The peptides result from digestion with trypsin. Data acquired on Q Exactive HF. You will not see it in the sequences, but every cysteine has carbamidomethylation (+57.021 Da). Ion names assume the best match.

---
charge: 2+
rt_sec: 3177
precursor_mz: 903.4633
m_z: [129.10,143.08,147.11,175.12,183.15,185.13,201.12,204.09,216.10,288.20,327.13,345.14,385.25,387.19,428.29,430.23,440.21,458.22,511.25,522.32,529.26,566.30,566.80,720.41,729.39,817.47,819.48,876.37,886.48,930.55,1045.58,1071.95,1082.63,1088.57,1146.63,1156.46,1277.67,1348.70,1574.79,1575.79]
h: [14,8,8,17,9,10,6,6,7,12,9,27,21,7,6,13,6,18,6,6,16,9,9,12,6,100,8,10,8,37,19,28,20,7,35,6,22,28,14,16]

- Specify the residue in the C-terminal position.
  Arginine (R)

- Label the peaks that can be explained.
  817.47 y7+ | 930.55 y8+ | 1146.63 y10+ | 1348.70 y12+ | 345.14 b4+ | 1277.67 y11+ | 385.25 y3+ | 1045.58 y9+ | 458.22 b5+ | 175.12 y1+ | 529.26 b6+ | 430.23 a5+ | 720.41 y6+ | 288.20 y2+ | 185.13 internal IA | 876.37 b9+ | 327.13 b4-H2O+ | 143.08 b2+ | 387.19 internal ASDI | 440.21 b5-H2O+ | 511.25 b6-H2O+ | 522.32 y4+

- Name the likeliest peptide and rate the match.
  AASDIAMTDLPPTHPIR
P(correct): 0.99
Other possibilities: none found

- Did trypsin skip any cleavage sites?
  Zero.